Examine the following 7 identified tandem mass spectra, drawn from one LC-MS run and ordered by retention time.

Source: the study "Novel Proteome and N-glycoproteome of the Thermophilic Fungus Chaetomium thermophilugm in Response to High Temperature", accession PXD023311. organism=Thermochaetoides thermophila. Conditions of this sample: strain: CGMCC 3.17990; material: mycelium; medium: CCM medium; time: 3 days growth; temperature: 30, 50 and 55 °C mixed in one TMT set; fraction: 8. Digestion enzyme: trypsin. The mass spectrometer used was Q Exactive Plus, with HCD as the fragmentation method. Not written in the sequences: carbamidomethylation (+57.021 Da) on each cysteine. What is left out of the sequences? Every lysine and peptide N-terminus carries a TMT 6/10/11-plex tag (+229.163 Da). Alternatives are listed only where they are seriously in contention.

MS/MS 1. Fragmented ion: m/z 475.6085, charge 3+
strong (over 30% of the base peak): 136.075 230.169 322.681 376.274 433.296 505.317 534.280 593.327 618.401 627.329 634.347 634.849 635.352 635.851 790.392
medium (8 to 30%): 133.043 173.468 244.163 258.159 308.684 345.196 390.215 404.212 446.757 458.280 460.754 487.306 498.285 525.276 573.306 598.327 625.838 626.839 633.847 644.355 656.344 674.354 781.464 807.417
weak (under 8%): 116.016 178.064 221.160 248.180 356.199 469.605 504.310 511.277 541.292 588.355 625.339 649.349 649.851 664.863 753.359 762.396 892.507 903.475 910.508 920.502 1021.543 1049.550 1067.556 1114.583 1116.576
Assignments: 376.274 (y1 +K), 505.317 (y2 +E), 618.401 (y3 +L), 781.464 (y4 +Y), 910.508 (y5 +E), 258.159 (b2²⁺ +RE), 644.355 (b3 +E), 322.681 (b3²⁺), 807.417 (b4 +Y), 404.212 (b4²⁺), 920.502 (b5 +L), 460.754 (b5²⁺), 1049.550 (b6 +E), 525.276 (b6²⁺), 487.306 (y2-H2O), 1021.543 (y6-H2O), 511.277 (y6-H2O²⁺), 498.285 (b2-NH3), 627.329 (b3-NH3), 790.392 (b4-NH3), 903.475 (b5-NH3), 892.507 (a5), 469.605 (precursor-H2O³⁺), 136.075 (imm Y), 230.169 (cleaved tag)
Interpretation: REEYLEK, 99%

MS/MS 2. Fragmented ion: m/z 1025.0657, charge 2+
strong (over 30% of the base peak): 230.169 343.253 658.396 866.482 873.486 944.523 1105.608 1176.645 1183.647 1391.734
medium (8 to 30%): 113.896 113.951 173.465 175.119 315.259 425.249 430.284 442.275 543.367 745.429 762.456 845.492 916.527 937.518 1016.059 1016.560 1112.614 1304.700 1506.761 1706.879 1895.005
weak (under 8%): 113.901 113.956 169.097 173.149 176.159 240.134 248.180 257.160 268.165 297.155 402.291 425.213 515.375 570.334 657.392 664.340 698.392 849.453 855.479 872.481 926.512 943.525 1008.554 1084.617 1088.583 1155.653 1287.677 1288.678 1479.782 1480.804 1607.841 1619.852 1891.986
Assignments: 175.119 (y1 +R), 442.275 (y4 +PAV), 570.334 (y5 +Q), 698.392 (y6 +Q), 866.482 (y8 +PA), 937.518 (y9 +A), 1008.554 (y10 +A), 1105.608 (y11 +P), 1176.645 (y12 +A), 1304.700 (y13 +Q), 1391.734 (y14 +S), 1506.761 (y15 +D), 1619.852 (y16 +L), 1706.879 (y17 +S), 343.253 (b1 +L), 430.284 (b2 +S), 543.367 (b3 +L), 658.396 (b4 +D), 745.429 (b5 +S), 873.486 (b6 +Q), 944.523 (b7 +A), 1112.614 (b9 +PA), 1183.647 (b10 +A), 1479.782 (b13 +PAQ), 1607.841 (b14 +Q), 257.160 (y2-NH3), 425.249 (y4-NH3), 849.453 (y8-NH3), 1088.583 (y11-NH3), 1287.677 (y13-NH3), 855.479 (b6-H2O), 926.512 (b7-H2O), 315.259 (a1), 402.291 (a2), 515.375 (a3), 845.492 (a6), 916.527 (a7), 1084.617 (a9), 1155.653 (a10), 1016.059 (precursor-H2O²⁺), 1016.560 (precursor-NH3²⁺), 169.097 (internal AP), 240.134 (internal APA), 268.165 (internal PAV), 297.155 (internal QAP), 425.213 (internal PAQQ), 230.169 (cleaved tag), 1288.678 (y13-NH3 M+1)
Interpretation: LSLDSQAPAAPAQQPAVR, 99%

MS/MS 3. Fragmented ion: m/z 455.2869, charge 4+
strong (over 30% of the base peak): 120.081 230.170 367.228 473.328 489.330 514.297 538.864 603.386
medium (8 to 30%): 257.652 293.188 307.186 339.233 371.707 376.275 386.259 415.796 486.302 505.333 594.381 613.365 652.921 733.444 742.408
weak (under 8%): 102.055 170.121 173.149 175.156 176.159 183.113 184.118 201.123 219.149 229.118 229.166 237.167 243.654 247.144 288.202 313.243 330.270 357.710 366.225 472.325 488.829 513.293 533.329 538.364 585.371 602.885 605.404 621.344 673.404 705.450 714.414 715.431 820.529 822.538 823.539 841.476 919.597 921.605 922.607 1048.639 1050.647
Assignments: 376.275 (y1 +K), 473.328 (y2 +P), 237.167 (y2²⁺), 415.796 (y3²⁺ +K), 489.330 (y4²⁺ +F), 538.864 (y5²⁺ +V), 603.386 (y6²⁺ +E), 652.921 (y7²⁺ +V), 367.228 (b1 +H), 184.118 (b1²⁺), 514.297 (b2 +F), 257.652 (b2²⁺), 613.365 (b3 +V), 307.186 (b3²⁺), 742.408 (b4 +E), 371.707 (b4²⁺), 841.476 (b5 +V), 673.404 (b7²⁺ +FK), 594.381 (y6-H2O²⁺), 339.233 (a1), 486.302 (a2), 585.371 (a3), 714.414 (a4), 201.123 (internal VE-CO), 219.149 (internal FV-CO), 229.118 (internal VE), 247.144 (internal FV), 505.333 (internal FK), 733.444 (internal EVFK), 102.055 (imm E), 120.081 (imm F), 230.170 (cleaved tag)
Interpretation: HFVEVFKPK, 99%

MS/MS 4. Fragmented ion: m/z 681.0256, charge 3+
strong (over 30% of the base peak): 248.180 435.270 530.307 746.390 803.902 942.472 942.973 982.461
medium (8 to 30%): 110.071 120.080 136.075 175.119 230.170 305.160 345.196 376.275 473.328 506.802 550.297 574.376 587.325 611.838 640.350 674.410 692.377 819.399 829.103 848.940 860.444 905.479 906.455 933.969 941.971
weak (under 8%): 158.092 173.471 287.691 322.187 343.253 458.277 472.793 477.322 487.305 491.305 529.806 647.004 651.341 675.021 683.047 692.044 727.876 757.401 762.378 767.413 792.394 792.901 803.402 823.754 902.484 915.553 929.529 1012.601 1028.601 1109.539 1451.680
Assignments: 175.119 (y1 +R), 322.187 (y2 +F), 435.270 (y3 +I), 550.297 (y4 +D), 762.378 (y6 +PD), 819.399 (y7 +G), 982.461 (y8 +Y), 727.876 (y10²⁺ +KD), 792.394 (y11²⁺ +E), 848.940 (y12²⁺ +L), 345.196 (b1 +D), 458.277 (b2 +L), 587.325 (b3 +E), 472.793 (b4²⁺ +K), 530.307 (b5²⁺ +D), 611.838 (b6²⁺ +Y), 640.350 (b7²⁺ +G), 746.390 (b9²⁺ +PD), 803.902 (b10²⁺ +D), 860.444 (b11²⁺ +I), 933.969 (b12²⁺ +F), 158.092 (y1-NH3), 305.160 (y2-NH3), 675.021 (precursor-H2O³⁺), 487.305 (internal EK), 120.080 (imm F), 136.075 (imm Y), 230.170 (cleaved tag), 792.901 (y11²⁺ M+1)
Interpretation: DLEKDYGPDDIFR, 99%

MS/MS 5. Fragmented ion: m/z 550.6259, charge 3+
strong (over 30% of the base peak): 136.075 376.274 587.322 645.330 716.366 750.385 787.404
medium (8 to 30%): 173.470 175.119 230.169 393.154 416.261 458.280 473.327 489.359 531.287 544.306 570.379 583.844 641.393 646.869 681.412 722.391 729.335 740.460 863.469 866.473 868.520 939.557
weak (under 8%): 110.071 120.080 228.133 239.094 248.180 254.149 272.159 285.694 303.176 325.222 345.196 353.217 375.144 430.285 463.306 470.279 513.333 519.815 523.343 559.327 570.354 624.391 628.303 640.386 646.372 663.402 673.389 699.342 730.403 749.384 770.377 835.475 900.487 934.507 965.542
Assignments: 175.119 (y1 +R), 303.176 (y2 +Q), 416.261 (y3 +L), 531.287 (y4 +D), 645.330 (y5 +N), 716.366 (y6 +A), 787.404 (y7 +A), 900.487 (y8 +L), 345.196 (b1 +D), 458.280 (b2 +L), 587.322 (b3 +E), 750.385 (b4 +Y), 863.469 (b5 +L), 934.507 (b6 +A), 628.303 (y5-NH3), 699.342 (y6-NH3), 770.377 (y7-NH3), 430.285 (a2), 559.327 (a3), 722.391 (a4), 835.475 (a5), 136.075 (imm Y), 230.169 (cleaved tag)
Interpretation: DLEYLAANDLQR, 99%

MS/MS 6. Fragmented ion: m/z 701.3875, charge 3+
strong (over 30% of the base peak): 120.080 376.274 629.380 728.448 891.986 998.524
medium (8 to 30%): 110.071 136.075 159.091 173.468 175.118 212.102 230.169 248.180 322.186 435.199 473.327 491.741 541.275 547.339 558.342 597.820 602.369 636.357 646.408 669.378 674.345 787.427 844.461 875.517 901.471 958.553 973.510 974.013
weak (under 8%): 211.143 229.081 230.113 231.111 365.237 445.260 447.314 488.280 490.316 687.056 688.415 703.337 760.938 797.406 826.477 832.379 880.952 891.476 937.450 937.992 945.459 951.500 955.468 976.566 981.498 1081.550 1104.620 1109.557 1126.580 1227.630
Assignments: 175.118 (y1 +R), 488.280 (y4 +VVD), 674.345 (y6 +GE), 787.427 (y7 +L), 901.471 (y8 +N), 998.524 (y9 +P), 1126.580 (y10 +Q), 1227.630 (y11 +T), 445.260 (b2 +NT), 558.342 (b3 +L), 629.380 (b4 +A), 728.448 (b5 +V), 875.517 (b6 +F), 976.566 (b7 +T), 1104.620 (b8 +Q), 981.498 (y9-NH3), 1109.557 (y10-NH3), 958.553 (b7-H2O), 212.102 (internal PN), 230.113 (internal TQ), 120.080 (imm F), 230.169 (cleaved tag)
Interpretation: NTLAVFTQPNLGEVVDR, 99%

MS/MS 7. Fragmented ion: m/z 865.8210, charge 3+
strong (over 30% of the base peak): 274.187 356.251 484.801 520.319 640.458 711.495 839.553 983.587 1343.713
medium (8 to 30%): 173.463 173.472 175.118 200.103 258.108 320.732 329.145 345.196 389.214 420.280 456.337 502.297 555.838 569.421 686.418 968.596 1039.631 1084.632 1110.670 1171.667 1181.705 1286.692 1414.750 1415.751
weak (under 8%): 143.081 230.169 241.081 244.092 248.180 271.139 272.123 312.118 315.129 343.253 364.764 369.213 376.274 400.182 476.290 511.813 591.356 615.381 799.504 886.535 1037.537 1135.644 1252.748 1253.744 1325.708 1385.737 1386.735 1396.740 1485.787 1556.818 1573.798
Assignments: 175.118 (y1 +R), 274.187 (y2 +V), 389.214 (y3 +D), 502.297 (y4 +I), 615.381 (y5 +I), 686.418 (y6 +A), 799.504 (y7 +L), 886.535 (y8 +S), 983.587 (y9 +P), 1084.632 (y10 +T), 1171.667 (y11 +S), 1286.692 (y12 +D), 1343.713 (y13 +G), 1414.750 (y14 +A), 1485.787 (y15 +A), 1556.818 (y16 +A), 343.253 (b1 +L), 456.337 (b2 +I), 569.421 (b3 +L), 640.458 (b4 +A), 711.495 (b5 +A), 839.553 (b6 +Q), 968.596 (b7 +E), 1039.631 (b8 +A), 1110.670 (b9 +A), 1181.705 (b10 +A), 1252.748 (b11 +A), 1325.708 (y13-H2O), 1396.740 (y14-H2O), 143.081 (internal AA), 200.103 (internal AQ), 244.092 (internal AGD), 258.108 (internal QE), 271.139 (internal AAQ), 272.123 (internal EAA), 315.129 (internal AAGD), 329.145 (internal AQE), 369.213 (internal PSLA), 400.182 (internal AAQE), 230.169 (cleaved tag), 1253.744 (b11 M+1), 1415.751 (y14 M+1)
Interpretation: LILAAQEAAAAGDSTPSLAIIDVR, 99%